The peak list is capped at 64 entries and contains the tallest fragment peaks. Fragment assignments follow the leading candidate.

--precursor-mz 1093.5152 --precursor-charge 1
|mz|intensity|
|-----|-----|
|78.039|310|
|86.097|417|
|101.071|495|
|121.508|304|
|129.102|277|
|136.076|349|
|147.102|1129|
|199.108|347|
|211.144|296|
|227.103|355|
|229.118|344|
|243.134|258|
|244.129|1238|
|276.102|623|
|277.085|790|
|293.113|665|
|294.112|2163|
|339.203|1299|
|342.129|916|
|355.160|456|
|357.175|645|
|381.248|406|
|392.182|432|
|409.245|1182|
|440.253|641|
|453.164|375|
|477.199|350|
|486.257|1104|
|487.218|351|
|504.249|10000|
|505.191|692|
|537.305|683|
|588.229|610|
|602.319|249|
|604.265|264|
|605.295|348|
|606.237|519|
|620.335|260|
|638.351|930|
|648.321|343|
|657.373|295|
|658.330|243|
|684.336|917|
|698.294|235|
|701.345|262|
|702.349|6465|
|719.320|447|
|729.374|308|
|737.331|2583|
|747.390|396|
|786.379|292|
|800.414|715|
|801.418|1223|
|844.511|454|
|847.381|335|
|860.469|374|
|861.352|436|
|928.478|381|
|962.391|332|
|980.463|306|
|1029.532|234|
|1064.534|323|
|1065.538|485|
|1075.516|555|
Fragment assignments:
y2 +QM(ox): 294.112
y4 +PI: 504.249
y5 +T: 605.295
y6 +P: 702.349
y7 +V: 801.418
b2 +YE: 293.113
b3 +V: 392.182
b7: 800.414
b8 +Q: 928.478
y2-H2O: 276.102
y4-CH4SO: 440.253
y4-NH3: 487.218
y6-CH4SO: 638.351
y6-H2O: 684.336
precursor-CH4SO: 1029.532
precursor-H2O: 1075.516
PT internal: 199.108
PI internal: 211.144
EV internal: 229.118
PIQ internal: 339.203
PTPI internal: 409.245
PTPIQ internal: 537.305
L/I immonium: 86.097
Q immonium: 101.071
Y immonium: 136.076
Candidate sequences:
1. YEVPTPIQM(ox) | fairly high, 90%
Modifications: oxidation on M9
Formula: C49H76N10O16S
Monoisotopic mass: 1092.5161 Da
Mass error: -7.5 ppm
From protein: Probable ATP-dependent RNA helicase DDX59 (DDX59, Q5T1V6)
Organism: Homo sapiens
Residues whose order the peaks leave open: Y1-E2, P6-I7

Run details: The sample was sourced from Homo sapiens. Sample conditions: strain: HMy2.C1R transfected with HLA-B*40:02; material: B lymphoblastoid cells; extract: HLA class I-bound peptides (W6/32 immunoaffinity, acid elution). Data were acquired on peptides that had not been treated with a protease. Acquisition: HCD on Q Exactive.